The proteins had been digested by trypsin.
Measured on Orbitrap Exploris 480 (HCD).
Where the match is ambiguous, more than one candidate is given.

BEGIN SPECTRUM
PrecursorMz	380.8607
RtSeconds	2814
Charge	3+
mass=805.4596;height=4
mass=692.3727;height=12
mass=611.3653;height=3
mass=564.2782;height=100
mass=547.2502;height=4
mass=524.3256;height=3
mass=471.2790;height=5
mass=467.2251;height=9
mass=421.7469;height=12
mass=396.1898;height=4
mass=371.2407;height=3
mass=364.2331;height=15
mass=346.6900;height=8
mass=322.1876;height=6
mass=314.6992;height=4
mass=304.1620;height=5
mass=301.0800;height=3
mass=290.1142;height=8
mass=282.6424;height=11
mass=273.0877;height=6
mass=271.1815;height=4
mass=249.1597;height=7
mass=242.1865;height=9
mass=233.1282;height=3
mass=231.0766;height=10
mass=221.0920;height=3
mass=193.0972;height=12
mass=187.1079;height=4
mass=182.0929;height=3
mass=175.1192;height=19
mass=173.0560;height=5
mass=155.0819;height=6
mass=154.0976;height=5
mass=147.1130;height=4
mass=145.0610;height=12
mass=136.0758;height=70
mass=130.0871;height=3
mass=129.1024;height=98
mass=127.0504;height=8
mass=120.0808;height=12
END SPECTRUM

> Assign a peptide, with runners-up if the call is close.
{"DGYLKPYER": "99%"}

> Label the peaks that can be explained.
136.0758 Y immonium, 145.0610 a(2), 173.0560 b(2), 175.1192 y(1), 193.0972 internal GY-CO, 221.0920 internal GY, 242.1865 internal LK, 282.6424 y(4)++, 304.1620 y(2), 346.6900 y(5)++, 467.2251 y(3), 547.2502 y(4)-NH3, 564.2782 y(4), 692.3727 y(5), 805.4596 y(6)

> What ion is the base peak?
m/z: 564.2782 | Ion: y(4) | Description: the last 4 residues (PYER), charge 1+

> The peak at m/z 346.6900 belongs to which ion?
The peak at m/z 346.6900 belongs to y(5)++, i.e. the last 5 residues (KPYER), charge 2+.

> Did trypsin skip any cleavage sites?
It has none.